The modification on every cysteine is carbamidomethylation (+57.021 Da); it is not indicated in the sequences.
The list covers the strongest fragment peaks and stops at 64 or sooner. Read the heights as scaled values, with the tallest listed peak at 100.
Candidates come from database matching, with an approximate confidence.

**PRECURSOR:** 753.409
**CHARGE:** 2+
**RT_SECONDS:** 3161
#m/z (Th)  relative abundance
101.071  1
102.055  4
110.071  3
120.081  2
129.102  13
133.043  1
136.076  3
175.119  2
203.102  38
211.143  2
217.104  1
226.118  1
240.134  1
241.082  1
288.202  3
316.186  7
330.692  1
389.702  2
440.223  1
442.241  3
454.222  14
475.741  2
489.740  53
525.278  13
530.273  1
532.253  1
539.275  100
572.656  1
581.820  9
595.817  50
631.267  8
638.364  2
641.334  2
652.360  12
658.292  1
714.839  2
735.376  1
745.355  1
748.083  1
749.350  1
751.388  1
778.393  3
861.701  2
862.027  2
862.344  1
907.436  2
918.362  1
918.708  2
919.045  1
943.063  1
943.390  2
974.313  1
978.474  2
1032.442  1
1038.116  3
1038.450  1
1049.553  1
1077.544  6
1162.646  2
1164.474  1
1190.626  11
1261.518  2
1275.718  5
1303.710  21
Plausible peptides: {"RAVDAQHEAVILPS": "secure, 99%"}
Modified residues: none; Molecular formula: C65H108N20O21; Calculated monoisotopic mass: 1504.7998 Da; Matched intensity: 78%; Observed mass: 1504.803 Da; Termini: one end was not made by the enzyme
Ions assigned: 539.28 b10 2+, 489.74 b9 2+, 595.82 b11 2+, 203.10 y2, 1303.71 b12, 454.22 b8 2+, 652.36 b12 2+, 1190.63 b11, 316.19 y3, 1077.54 b10, 1275.72 a12, 102.06 imm. E, 442.24 b4, 110.07 imm. H, 778.39 b7, 907.44 b8, 389.70 b7 2+, 641.33 b6, 978.47 b9, 211.14 LP internal, 101.07 imm. Q, 1049.55 a10, 530.27 b10-H2O 2+

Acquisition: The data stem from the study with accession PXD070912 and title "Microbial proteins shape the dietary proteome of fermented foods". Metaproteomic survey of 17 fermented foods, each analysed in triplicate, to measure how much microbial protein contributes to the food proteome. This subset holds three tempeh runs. Conditions of this sample: material: tempeh; extract: SDS lysate, S-Trap tryptic peptides. Protein cleavage by trypsin. Spectra were recorded on Orbitrap Exploris 480 using HCD fragmentation.